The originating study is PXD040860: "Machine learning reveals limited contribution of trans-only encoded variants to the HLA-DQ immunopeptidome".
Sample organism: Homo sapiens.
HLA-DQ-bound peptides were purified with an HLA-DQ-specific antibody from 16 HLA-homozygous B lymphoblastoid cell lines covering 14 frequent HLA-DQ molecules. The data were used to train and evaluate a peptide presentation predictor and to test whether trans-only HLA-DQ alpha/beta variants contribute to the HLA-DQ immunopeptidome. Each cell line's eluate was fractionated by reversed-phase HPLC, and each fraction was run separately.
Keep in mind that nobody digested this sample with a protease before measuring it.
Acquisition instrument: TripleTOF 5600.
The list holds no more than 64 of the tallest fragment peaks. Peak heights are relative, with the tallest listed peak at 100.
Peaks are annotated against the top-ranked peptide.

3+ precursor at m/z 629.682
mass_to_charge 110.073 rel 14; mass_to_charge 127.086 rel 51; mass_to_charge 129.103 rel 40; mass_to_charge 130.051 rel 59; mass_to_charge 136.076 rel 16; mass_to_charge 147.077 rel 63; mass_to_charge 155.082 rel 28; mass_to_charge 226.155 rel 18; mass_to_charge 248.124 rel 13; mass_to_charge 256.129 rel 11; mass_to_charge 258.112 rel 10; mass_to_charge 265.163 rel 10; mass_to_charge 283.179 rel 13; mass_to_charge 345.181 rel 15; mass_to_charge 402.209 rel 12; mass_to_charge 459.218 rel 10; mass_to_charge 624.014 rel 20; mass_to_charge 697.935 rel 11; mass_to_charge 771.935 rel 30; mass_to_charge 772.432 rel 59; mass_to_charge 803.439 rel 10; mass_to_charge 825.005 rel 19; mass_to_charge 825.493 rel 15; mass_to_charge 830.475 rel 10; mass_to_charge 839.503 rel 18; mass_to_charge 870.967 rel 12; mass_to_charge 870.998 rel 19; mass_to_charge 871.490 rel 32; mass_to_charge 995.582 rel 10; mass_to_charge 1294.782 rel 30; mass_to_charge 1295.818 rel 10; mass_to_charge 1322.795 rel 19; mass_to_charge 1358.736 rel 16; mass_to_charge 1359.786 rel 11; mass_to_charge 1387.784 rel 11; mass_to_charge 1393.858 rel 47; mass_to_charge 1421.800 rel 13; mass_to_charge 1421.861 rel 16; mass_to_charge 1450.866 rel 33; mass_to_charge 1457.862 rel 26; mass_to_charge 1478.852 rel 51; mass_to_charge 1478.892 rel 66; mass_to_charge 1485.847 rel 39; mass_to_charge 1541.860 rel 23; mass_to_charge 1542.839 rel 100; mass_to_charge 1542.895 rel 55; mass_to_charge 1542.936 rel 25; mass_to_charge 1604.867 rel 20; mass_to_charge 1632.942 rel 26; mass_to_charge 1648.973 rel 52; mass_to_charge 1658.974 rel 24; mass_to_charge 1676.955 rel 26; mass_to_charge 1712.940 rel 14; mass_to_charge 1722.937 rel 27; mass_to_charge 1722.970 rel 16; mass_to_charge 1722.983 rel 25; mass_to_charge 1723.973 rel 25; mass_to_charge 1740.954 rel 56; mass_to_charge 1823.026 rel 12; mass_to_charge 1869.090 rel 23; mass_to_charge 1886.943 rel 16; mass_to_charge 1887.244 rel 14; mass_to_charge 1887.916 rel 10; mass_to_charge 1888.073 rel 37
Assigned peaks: 1542.839 [b14], 147.077 [y1], 130.051 [y1-NH3], 1740.954 [b16], 127.086 [a2], 1485.847 [b13], 771.935 [b14++], 155.082 [b2], 1722.937 [b16-H2O], 624.014 [precursor-NH3+++], 1604.867 [y14], 870.998 [b16++], 345.181 [y3], 248.124 [y2], 283.179 [b3], 256.129 [internal GPT], 265.163 [b3-H2O]
Best match: GPKPLFRRM[Oxidation]SSLVGPTQ (confidence 90%)
Formula: C83H139N25O23S | Calculated mass: 1886.0196 Da | Share of listed intensity explained: 35% | Organism: Homo sapiens